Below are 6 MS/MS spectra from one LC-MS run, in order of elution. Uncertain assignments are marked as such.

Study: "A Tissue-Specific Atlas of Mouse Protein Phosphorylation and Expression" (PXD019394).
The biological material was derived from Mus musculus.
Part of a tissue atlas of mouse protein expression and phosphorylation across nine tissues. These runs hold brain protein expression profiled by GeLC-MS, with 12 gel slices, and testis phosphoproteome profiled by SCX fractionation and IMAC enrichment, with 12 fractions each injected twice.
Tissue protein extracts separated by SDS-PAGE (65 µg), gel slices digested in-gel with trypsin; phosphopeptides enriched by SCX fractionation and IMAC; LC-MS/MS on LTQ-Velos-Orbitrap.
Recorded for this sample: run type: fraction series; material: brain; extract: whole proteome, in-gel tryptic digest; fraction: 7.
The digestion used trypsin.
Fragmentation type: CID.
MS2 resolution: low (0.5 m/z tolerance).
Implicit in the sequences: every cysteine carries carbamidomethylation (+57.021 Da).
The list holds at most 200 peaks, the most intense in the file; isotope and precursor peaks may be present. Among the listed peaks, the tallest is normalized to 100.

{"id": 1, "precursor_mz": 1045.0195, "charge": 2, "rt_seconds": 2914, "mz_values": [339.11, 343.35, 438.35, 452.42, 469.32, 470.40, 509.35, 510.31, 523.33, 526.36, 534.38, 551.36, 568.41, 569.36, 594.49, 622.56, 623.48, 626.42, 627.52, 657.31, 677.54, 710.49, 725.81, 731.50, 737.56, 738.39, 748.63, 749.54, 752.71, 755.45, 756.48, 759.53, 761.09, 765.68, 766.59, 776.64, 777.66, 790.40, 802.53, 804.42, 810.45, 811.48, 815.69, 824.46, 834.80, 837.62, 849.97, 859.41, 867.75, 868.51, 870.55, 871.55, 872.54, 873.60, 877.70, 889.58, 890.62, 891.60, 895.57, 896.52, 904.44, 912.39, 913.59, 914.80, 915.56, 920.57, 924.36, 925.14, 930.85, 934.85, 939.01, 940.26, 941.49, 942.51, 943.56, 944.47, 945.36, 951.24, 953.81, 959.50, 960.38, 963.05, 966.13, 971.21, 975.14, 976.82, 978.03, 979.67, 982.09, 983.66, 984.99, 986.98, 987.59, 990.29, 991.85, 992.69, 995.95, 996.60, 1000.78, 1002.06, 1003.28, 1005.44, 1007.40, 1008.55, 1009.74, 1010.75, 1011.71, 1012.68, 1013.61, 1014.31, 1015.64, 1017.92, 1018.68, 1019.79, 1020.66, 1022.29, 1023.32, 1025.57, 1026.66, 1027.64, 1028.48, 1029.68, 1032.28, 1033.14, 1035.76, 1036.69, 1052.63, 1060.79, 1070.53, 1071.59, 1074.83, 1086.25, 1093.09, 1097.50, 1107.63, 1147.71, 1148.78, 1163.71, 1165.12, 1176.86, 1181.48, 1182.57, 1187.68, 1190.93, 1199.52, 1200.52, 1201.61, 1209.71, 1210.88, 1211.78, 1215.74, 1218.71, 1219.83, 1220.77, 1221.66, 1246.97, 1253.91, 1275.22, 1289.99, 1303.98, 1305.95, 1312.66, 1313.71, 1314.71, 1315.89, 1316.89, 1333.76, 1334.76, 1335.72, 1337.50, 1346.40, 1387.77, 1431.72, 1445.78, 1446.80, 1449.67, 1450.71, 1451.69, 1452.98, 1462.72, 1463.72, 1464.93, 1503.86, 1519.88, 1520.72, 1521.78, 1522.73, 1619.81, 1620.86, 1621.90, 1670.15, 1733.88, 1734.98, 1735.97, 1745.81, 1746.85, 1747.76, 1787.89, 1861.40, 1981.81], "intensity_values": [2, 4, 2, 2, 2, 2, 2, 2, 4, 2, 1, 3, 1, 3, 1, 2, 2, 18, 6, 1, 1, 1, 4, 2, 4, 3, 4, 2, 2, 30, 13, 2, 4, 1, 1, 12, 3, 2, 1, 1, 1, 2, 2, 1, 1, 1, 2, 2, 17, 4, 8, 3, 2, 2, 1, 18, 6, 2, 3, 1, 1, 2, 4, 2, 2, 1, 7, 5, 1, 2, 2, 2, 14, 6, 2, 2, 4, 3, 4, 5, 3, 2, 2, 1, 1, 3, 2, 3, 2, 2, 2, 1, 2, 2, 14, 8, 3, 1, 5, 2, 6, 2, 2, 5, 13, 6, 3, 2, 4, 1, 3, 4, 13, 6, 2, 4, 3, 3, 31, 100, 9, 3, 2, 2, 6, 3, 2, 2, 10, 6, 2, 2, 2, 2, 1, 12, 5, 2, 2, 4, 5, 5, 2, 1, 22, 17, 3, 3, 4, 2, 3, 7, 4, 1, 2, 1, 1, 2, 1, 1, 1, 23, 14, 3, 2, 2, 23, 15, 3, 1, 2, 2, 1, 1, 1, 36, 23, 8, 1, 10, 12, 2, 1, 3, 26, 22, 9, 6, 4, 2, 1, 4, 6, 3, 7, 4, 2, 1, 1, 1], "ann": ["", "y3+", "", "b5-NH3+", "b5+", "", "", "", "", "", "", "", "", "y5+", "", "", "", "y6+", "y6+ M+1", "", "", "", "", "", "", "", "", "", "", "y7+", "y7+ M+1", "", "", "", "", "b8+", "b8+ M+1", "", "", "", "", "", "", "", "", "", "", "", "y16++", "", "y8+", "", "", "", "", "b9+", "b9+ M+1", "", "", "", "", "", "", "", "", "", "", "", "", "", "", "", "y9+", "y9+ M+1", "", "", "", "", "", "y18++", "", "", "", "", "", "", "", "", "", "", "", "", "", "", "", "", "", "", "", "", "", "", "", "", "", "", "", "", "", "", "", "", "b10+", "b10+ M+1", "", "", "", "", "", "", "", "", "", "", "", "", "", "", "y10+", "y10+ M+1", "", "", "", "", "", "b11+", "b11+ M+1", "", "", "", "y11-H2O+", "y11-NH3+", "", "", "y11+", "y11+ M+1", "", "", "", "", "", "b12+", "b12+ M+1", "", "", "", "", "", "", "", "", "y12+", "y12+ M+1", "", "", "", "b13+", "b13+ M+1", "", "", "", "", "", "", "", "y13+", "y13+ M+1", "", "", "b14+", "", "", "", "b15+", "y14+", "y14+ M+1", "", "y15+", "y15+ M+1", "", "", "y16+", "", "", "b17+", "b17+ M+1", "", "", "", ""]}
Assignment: VAAINVAHLEEADEGPEPAR isolated at M+1
Match confidence: confident, 99%
Alternative assignments: none found

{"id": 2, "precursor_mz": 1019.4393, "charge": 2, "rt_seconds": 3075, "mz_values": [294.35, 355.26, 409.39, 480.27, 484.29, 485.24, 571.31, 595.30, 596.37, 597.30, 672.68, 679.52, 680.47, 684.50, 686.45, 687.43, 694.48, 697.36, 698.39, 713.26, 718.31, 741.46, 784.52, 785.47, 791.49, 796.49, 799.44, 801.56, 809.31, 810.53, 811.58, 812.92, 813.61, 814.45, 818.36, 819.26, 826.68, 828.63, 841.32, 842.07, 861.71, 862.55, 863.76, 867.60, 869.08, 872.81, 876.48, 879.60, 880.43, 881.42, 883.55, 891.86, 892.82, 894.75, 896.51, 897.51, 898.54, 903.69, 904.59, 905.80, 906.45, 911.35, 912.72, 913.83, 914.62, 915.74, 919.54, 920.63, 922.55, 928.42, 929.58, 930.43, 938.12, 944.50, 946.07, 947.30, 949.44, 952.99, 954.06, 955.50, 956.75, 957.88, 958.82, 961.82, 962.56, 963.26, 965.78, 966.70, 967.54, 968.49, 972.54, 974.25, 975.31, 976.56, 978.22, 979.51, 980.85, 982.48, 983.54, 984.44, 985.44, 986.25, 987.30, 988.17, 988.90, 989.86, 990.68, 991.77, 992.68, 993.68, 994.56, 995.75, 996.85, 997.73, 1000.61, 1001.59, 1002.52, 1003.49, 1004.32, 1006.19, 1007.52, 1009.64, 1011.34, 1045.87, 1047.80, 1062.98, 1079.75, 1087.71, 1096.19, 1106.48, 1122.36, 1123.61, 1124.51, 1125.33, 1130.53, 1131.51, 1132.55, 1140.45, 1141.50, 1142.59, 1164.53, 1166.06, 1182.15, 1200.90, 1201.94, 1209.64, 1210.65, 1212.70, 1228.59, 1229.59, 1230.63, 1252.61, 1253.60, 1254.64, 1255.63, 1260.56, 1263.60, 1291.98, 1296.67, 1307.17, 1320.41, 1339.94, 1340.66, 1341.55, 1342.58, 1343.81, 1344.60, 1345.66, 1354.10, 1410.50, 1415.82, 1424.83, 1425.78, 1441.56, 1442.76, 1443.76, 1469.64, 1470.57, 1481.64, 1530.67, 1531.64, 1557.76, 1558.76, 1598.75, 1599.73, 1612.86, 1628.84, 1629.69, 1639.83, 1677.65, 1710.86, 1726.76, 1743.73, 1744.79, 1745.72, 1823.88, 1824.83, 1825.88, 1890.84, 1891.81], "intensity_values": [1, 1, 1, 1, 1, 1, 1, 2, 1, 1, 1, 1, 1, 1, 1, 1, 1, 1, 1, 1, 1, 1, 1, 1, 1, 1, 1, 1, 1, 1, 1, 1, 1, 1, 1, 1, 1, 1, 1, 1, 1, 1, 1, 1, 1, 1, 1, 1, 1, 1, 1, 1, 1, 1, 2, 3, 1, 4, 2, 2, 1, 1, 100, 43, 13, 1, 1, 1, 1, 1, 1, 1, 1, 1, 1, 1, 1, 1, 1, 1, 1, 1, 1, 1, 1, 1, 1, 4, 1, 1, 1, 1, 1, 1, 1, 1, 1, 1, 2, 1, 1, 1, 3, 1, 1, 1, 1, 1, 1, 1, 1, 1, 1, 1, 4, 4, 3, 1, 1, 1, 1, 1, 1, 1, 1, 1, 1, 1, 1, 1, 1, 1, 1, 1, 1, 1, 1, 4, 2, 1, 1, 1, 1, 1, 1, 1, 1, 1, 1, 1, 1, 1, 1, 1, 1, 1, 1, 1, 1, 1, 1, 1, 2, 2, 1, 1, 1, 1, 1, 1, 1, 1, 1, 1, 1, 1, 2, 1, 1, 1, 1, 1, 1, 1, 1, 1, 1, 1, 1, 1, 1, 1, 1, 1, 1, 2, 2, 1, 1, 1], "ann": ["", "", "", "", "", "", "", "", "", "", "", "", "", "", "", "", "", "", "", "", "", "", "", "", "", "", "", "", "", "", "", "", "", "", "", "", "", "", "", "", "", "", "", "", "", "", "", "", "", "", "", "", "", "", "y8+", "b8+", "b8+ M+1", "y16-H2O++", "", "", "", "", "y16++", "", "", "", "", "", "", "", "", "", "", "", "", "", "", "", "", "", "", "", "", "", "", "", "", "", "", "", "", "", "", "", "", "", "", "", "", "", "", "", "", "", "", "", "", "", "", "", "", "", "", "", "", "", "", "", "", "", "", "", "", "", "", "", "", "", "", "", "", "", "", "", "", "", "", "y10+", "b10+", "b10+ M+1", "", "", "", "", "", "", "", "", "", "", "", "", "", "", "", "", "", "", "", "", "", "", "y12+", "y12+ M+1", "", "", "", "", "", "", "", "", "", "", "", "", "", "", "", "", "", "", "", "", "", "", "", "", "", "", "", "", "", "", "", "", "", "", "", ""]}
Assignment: NVPQEESLEDSDVDADFK isolated at M+1
Match confidence: probable, 85%
Alternative assignments: none found

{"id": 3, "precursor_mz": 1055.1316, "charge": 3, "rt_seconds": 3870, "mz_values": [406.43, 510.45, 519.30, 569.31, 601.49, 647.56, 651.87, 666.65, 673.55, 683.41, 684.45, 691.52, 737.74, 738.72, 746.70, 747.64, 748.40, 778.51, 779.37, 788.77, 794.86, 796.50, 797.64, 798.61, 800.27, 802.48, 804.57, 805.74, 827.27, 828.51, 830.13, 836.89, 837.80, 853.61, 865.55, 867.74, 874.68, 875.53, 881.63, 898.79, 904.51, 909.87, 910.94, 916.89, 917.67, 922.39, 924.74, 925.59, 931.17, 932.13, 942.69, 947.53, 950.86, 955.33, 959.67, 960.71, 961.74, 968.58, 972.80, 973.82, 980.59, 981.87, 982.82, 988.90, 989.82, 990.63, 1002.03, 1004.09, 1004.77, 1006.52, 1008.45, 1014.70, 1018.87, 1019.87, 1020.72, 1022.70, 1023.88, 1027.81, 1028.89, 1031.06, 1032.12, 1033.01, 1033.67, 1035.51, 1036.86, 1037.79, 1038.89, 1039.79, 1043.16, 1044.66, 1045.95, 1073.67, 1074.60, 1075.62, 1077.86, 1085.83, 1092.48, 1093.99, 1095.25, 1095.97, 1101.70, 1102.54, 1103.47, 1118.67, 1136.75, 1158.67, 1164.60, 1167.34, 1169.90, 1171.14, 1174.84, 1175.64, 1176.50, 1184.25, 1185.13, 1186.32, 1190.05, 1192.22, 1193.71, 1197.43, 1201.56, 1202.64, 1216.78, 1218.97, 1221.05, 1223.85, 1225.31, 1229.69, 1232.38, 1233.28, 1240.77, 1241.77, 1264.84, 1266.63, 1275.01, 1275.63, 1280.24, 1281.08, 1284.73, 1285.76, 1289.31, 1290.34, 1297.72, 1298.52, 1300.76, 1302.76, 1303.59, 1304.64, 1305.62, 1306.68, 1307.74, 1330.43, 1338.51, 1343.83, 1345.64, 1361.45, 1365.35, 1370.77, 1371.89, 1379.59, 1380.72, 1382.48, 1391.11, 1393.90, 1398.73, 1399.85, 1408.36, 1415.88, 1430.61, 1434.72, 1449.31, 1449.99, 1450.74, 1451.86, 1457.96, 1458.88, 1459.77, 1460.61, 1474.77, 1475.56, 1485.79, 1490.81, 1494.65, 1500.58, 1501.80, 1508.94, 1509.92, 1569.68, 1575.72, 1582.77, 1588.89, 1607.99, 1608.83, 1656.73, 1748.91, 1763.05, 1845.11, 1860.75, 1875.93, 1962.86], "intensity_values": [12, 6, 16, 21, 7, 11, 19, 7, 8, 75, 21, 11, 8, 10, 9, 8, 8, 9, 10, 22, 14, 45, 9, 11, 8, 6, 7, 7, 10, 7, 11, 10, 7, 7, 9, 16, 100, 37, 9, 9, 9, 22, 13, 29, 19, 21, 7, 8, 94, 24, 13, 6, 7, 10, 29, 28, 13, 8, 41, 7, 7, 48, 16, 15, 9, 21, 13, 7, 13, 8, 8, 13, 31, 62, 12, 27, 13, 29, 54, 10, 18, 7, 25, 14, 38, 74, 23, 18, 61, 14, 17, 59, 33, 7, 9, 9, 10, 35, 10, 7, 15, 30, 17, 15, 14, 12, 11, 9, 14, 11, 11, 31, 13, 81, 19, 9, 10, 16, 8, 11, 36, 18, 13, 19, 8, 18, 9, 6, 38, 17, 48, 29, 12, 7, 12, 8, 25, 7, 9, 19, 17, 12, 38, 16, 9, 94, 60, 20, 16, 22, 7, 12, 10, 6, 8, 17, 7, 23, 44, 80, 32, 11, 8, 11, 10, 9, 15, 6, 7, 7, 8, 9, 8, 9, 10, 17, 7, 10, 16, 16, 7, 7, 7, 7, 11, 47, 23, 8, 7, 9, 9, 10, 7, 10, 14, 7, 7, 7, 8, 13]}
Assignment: unknown

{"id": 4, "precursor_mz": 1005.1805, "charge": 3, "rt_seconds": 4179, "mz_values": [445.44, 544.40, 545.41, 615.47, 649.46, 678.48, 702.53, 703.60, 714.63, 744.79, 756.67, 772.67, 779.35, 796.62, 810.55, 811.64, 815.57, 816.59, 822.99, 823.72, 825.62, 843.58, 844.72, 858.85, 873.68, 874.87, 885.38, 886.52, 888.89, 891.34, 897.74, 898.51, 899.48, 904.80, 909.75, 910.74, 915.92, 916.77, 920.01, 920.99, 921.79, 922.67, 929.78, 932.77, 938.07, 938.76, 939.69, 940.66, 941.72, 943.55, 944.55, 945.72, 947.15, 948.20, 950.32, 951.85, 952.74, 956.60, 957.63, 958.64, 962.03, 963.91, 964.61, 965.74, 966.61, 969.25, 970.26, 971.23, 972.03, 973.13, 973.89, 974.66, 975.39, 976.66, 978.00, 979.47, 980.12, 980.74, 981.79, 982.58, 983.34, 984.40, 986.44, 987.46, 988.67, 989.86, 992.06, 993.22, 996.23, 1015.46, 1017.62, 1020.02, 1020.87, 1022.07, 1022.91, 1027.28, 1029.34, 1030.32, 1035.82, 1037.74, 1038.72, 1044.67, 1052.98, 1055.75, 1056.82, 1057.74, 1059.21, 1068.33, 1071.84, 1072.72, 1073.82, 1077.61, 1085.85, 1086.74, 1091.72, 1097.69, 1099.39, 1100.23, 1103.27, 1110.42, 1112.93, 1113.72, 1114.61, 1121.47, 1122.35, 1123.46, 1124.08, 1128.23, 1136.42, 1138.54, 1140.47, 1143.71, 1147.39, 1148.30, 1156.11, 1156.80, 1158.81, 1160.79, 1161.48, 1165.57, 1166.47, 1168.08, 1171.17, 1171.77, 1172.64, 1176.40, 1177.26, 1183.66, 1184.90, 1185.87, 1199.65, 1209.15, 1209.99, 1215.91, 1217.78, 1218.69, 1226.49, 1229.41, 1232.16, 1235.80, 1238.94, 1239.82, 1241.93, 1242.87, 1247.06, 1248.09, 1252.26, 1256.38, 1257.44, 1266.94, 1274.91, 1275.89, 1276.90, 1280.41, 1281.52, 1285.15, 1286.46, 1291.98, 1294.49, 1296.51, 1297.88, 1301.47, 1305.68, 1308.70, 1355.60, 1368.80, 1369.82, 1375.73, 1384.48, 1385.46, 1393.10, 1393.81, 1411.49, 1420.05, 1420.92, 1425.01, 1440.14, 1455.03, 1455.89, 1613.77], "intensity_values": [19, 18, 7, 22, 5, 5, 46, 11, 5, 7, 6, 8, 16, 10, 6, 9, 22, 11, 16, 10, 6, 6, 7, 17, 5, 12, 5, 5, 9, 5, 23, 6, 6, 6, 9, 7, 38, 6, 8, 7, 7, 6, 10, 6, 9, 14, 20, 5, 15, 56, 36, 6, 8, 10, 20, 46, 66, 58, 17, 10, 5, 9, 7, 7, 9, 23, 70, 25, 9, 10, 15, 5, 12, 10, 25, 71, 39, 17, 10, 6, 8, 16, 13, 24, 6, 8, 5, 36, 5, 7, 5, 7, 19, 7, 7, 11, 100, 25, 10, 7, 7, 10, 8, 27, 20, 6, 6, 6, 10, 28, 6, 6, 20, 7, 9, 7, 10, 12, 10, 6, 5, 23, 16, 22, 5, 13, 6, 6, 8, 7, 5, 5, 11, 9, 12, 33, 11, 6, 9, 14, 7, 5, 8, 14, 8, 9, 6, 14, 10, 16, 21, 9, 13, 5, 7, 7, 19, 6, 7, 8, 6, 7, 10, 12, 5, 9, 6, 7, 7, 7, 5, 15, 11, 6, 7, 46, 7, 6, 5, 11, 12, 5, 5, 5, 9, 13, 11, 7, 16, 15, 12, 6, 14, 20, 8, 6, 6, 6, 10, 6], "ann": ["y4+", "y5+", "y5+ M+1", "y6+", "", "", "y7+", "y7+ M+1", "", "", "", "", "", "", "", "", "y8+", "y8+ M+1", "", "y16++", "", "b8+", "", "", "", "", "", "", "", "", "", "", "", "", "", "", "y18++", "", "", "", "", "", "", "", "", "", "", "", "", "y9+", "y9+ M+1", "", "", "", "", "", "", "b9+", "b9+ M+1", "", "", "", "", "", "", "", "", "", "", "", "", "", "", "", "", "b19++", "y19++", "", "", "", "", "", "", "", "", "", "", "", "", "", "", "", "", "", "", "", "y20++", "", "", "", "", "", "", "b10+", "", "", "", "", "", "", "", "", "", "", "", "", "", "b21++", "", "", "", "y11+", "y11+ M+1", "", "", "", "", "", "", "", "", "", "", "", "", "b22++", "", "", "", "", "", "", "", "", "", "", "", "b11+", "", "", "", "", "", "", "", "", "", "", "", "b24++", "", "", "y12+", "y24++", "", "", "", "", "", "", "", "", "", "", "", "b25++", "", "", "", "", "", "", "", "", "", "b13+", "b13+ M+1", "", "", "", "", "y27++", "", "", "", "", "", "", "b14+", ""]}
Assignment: VQNTSLEAIVQNASSDN[+0.9840]QGIQLSAVQAAR
Match confidence: unlikely, 35%
Alternative assignments: VQNTSLEAIVQN[+0.9840]ASSDNQGIQLSAVQAAR (unlikely, 25%); VQNTSLEAIVQNASSDNQGIQLSAVQAAR isolated at M+1 (unlikely, 20%); VQNTSLEAIVQNASSDNQ[+0.9840]GIQLSAVQAAR (unlikely, 10%)

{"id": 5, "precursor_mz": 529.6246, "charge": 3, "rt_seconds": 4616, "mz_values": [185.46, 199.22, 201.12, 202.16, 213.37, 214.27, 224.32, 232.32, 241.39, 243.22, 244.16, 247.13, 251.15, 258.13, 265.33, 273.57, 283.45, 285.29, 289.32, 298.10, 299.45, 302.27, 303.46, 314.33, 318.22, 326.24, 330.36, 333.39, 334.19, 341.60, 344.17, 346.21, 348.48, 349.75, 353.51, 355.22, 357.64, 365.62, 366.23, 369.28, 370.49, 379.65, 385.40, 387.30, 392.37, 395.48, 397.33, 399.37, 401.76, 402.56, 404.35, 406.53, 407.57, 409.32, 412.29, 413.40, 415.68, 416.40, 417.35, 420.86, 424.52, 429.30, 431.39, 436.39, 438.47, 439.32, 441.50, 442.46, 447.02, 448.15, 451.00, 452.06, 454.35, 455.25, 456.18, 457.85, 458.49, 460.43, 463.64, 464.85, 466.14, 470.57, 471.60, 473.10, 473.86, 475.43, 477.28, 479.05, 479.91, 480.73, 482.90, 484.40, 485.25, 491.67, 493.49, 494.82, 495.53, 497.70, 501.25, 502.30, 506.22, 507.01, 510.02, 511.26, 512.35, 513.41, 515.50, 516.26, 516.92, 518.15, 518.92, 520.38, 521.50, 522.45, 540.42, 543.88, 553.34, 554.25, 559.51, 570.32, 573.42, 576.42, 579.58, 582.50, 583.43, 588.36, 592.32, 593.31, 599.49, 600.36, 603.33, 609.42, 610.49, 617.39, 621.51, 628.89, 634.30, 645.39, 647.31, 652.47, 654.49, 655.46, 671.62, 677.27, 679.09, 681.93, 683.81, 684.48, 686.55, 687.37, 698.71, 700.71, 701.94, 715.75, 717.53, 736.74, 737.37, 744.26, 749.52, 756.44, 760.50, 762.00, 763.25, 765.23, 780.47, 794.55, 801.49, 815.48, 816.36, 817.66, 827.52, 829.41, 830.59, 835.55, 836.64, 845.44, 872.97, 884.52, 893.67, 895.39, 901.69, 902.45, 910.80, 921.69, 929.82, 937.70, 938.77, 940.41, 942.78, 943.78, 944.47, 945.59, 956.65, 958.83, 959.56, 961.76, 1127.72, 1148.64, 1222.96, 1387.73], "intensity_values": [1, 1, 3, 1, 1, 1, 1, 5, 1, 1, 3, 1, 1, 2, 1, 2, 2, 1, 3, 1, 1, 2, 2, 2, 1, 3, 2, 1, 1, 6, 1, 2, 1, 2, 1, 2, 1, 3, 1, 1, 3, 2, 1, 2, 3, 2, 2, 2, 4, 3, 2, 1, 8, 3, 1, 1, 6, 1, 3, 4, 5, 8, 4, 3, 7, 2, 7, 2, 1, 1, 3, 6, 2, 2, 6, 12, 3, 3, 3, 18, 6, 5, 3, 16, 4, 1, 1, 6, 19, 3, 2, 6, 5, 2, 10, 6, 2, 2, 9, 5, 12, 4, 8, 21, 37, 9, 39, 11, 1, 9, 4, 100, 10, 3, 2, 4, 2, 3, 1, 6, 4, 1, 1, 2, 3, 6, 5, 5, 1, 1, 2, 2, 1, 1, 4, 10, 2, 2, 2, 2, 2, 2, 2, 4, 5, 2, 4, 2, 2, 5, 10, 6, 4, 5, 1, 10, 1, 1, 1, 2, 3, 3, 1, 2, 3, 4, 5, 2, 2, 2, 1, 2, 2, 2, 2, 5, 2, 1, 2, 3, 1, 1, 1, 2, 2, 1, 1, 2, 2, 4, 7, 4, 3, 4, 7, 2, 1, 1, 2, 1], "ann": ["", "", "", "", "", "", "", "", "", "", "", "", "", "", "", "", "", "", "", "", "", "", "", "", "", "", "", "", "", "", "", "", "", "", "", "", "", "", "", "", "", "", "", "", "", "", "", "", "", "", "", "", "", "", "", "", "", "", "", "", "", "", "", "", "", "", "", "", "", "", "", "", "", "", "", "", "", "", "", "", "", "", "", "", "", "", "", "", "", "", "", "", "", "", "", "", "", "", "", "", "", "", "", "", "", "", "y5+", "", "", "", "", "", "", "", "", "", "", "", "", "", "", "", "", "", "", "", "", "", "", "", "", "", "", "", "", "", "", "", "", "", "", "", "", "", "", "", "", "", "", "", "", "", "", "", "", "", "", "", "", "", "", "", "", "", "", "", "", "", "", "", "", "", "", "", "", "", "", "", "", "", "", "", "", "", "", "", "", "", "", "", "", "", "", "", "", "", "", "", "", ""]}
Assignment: GNGMRIAEELVAVAR isolated at M+1
Match confidence: possible, 40%
Alternative assignments: none found

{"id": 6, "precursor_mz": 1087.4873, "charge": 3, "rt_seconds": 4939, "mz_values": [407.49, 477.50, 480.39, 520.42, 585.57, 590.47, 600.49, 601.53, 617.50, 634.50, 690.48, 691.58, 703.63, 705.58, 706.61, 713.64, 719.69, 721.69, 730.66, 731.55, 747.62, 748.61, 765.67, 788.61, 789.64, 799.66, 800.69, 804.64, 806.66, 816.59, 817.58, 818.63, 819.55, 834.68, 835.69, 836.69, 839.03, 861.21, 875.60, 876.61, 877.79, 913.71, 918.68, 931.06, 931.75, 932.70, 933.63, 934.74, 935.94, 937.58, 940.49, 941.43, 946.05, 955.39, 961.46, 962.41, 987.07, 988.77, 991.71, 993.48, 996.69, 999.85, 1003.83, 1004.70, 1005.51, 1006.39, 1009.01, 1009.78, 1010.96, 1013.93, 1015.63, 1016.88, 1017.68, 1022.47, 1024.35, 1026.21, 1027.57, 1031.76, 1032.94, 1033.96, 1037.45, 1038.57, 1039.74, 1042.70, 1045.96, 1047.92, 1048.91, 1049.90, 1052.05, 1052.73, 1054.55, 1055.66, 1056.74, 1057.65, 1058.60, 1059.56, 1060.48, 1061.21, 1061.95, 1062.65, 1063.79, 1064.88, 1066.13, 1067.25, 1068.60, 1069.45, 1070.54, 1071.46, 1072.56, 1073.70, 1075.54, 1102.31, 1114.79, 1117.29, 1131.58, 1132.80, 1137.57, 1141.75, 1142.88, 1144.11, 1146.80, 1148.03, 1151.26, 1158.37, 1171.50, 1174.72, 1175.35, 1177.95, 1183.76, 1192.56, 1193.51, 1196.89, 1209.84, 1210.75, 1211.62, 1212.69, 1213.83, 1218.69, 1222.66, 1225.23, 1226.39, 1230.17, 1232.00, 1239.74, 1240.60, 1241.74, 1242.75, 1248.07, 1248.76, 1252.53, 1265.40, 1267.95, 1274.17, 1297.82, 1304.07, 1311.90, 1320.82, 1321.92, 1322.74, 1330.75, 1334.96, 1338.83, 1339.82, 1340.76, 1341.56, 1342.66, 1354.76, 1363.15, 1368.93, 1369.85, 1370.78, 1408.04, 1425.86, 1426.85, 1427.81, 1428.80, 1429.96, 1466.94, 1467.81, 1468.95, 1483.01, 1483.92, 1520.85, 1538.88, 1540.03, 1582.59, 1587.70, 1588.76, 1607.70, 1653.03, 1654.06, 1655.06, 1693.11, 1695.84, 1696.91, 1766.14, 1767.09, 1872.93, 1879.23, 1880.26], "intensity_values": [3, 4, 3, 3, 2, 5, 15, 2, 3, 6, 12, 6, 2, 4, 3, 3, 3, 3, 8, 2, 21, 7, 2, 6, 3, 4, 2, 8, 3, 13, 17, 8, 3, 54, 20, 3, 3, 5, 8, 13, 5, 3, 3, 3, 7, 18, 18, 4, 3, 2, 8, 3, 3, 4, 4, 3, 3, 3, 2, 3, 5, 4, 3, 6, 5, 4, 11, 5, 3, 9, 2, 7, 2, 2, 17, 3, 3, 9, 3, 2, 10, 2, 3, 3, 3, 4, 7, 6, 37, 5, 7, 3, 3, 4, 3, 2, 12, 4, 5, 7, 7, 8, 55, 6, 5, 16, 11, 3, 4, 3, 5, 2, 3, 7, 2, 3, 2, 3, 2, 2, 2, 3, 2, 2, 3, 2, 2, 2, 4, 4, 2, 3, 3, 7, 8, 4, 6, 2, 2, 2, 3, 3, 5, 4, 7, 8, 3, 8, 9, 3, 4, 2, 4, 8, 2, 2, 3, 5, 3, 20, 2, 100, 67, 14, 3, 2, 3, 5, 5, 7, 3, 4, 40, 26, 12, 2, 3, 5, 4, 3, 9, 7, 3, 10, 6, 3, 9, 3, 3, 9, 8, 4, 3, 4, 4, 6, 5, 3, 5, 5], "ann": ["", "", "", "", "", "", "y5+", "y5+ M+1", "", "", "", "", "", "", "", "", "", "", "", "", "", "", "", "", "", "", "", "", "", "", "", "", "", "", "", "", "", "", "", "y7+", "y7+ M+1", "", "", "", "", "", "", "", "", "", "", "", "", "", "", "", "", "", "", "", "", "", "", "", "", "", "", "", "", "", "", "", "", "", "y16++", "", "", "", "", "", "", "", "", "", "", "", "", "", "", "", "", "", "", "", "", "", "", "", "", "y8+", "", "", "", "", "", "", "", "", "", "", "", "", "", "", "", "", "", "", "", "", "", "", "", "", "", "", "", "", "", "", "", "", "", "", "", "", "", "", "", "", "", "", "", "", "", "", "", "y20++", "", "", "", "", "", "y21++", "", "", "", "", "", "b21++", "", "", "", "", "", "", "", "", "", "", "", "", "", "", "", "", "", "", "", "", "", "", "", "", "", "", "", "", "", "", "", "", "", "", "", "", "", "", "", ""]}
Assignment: EEFEMVFDGEPEHTNVCFWYIPQSLR isolated at M+1
Match confidence: likely, 80%
Alternative assignments: none found